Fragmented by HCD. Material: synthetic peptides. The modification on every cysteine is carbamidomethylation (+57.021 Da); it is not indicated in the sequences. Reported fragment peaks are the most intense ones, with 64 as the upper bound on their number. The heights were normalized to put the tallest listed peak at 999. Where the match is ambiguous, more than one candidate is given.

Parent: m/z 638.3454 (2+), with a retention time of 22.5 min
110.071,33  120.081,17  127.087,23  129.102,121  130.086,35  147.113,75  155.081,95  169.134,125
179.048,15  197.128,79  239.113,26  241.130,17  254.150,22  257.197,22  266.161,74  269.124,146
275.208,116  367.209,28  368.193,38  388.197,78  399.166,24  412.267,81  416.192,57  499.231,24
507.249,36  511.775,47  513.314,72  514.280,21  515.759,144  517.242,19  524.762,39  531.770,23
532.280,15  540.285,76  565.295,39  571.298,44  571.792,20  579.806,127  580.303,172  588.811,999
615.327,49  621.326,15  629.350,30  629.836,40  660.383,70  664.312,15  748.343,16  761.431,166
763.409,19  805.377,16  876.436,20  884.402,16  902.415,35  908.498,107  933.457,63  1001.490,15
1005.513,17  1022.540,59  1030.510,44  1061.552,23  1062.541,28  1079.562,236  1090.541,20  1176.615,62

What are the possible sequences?
VPGNFTFTHKK
Estimated confidence: 99%
Lower-ranked matches: none

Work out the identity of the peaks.
110.07 = Imm-H, 120.08 = Imm-F, 127.09 = PG-CO internal, 129.10 = y1-H2O, 130.09 = y1-NH3, 147.11 = y1, 155.08 = PG internal, 169.13 = a2, 197.13 = b2, 239.11 = TH internal, 254.15 = b3, 257.20 = y2-H2O, 266.16 = HK internal, 269.12 = PGN internal, 275.21 = y2, 367.21 = THK internal, 368.19 = b4, 412.27 = y3, 416.19 = PGNF internal, 511.78 = y8(2+), 513.31 = y4, 514.28 = FTHK internal, 517.24 = PGNFT internal, 531.77 = y9-NH3(2+), 540.29 = y9(2+), 565.30 = b10(2+), 579.81 = y10-H2O(2+), 580.30 = y10-NH3(2+), 588.81 = y10(2+), 629.84 = precursor-NH3(2+), 660.38 = y5, 664.31 = PGNFTF internal, 761.43 = y6, 908.50 = y7, 1001.49 = b9, 1005.51 = y8-NH3, 1022.54 = y8, 1061.55 = y9-H2O, 1062.54 = y9-NH3, 1079.56 = y9, 1176.62 = y10

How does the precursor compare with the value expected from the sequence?
Taking 638.3459 as the calculated m/z, the error equals -0.7 ppm.